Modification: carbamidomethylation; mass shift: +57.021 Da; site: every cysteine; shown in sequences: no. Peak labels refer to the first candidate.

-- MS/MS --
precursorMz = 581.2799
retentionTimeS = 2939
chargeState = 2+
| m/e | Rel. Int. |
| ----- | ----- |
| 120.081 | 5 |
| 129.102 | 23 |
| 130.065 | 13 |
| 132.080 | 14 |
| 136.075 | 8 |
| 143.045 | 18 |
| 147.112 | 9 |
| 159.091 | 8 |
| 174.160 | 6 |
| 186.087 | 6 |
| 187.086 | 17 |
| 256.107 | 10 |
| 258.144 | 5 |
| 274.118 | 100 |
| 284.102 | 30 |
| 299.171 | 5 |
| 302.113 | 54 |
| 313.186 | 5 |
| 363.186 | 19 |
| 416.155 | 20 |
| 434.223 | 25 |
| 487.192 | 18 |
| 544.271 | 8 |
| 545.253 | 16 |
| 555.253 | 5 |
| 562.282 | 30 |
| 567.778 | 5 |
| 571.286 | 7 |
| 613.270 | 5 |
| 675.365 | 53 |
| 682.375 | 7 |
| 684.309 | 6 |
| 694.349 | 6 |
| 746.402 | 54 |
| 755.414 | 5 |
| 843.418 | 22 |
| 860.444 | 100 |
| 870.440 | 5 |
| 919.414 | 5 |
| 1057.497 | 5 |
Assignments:
m/z 147.112: y1+
m/z 363.186: y3+
m/z 434.223: y4+
m/z 562.282: y5+
m/z 675.365: y6+
m/z 746.402: y7+
m/z 860.444: y8+
m/z 302.113: b2+
m/z 416.155: b3+
m/z 487.192: b4+
m/z 129.102: y1-H2O+
m/z 258.144: y2-H2O+
m/z 544.271: y5-H2O+
m/z 545.253: y5-NH3+
m/z 843.418: y8-NH3+
m/z 284.102: b2-H2O+
m/z 274.118: a2+
m/z 186.087: internal-NA
m/z 299.171: internal-NAL
m/z 313.186: internal-ALQ
m/z 159.091: imm W
Plausible peptides:
1) DWNALQASEK [0.99]
Elemental formula: C50H76N14O18
Calculated mass: 1160.5462 Da
Precursor error: -0.8 ppm
Share of listed intensity explained: 80%
Source protein: Endoplasmic reticulum vesicle protein 25 (ERV25, Q5A302)
Residues: 131-140
Precursor neutral mass: 1160.545 Da
Residues whose order the peaks leave open: D1-W2, S8-E9

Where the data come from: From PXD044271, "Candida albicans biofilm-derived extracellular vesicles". Origin (species): Candida albicans. Sample conditions: strain: SC5314; material: biofilm-derived extracellular vesicles; medium: RPMI 1640 with HEPES; time: 48 h biofilm growth. Proteins were subjected to digestion with trypsin. Acquisition was done on Q Exactive HF.